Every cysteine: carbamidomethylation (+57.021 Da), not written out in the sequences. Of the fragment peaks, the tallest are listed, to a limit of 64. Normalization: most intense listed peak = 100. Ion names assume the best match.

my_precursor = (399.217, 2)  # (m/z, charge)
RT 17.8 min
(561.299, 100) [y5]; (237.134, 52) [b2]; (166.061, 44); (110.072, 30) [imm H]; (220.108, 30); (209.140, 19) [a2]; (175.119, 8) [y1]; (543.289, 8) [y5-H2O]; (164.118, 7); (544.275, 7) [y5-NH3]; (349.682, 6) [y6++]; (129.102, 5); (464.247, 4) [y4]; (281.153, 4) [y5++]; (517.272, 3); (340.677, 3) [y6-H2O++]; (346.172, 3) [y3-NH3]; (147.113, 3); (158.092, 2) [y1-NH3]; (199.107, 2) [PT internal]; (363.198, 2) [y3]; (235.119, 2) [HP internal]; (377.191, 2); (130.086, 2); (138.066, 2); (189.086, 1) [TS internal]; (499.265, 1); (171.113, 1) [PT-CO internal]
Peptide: VHPTSTR
ID confidence: 0.99
Also possible: none close
Elemental formula: C33H56N12O11
Share of listed intensity explained: 72%
Bonds covered: 5 of 6
Protein: Inositol-3-phosphate synthase 1 (ISYNA1, Q9NPH2)
Position in protein: 41-47

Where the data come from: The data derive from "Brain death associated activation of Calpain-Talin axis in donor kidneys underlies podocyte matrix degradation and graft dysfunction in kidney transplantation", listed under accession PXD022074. The sample is from Homo sapiens. Digestion enzyme: trypsin. The instrument was Q Exactive HF.